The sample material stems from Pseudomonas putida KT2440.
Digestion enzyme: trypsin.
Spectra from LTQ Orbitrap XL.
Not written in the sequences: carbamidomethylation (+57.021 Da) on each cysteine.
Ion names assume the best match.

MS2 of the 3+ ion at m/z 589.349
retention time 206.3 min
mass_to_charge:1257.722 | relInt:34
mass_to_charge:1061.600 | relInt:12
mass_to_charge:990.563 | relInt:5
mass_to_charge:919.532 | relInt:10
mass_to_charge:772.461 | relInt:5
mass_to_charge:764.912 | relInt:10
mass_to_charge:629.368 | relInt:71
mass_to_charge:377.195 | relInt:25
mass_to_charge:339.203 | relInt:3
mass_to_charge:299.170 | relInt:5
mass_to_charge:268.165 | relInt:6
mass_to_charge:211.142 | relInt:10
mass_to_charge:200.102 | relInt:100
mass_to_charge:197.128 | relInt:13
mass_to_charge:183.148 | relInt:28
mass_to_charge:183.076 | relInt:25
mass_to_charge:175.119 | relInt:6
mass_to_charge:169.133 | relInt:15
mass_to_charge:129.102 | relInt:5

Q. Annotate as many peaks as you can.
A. 175.119 is y1+ +R, 772.461 is y6+, 919.532 is y7+ +F, 990.563 is y8+ +A, 1061.600 is y9+ +A, 1257.722 is y11+ +PV, 629.368 is y11++, 200.102 is b2+ +AQ, 299.170 is b3+ +V, 183.076 is b2-NH3+, 169.133 is VP-CO internal, 183.148 is PI-CO internal, 197.128 is VP internal, 211.142 is PI internal, 268.165 is PVA internal, 339.203 is PVAA internal

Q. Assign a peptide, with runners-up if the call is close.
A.
#1 AQVPIPVAAFLLNEKR (0.99)